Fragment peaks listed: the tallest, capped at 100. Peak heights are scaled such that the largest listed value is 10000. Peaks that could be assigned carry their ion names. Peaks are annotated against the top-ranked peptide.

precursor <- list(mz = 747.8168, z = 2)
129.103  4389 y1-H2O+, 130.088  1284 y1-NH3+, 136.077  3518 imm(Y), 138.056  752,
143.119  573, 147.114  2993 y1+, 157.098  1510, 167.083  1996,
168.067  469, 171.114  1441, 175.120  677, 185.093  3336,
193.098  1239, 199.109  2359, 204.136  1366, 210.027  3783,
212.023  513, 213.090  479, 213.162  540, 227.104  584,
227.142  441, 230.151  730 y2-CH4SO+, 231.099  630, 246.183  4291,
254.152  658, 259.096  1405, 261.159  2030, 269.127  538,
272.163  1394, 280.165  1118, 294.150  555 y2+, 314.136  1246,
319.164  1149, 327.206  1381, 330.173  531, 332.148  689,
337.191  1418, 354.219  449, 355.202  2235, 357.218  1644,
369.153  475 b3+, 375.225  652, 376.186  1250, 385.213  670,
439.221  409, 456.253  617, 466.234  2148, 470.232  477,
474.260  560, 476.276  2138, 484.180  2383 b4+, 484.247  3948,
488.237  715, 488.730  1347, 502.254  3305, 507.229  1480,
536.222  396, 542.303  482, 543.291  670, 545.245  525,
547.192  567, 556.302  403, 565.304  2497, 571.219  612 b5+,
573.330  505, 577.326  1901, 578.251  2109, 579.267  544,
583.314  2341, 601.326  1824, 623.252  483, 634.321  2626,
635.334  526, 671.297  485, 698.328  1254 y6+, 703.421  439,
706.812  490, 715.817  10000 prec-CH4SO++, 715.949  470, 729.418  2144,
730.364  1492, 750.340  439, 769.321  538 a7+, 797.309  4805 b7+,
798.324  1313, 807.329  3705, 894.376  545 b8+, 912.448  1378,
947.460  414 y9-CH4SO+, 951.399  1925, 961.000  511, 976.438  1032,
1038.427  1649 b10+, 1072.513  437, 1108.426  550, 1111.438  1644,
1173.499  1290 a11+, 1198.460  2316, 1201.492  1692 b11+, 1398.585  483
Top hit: RN[Ammonia-loss]DDSPEPSGYM[Oxidation]K
Chance of being right: 0.70

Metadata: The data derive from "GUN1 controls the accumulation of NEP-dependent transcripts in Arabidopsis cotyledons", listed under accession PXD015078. Sample source (organism): Arabidopsis thaliana. Sample details: strain: Col-0; genotype: wild type; material: seedlings (cotyledons); treatment: lincomycin; time: 6 days after sowing; extract: soluble protein fraction. Protease for the digest: trypsin. The data come from Q Exactive.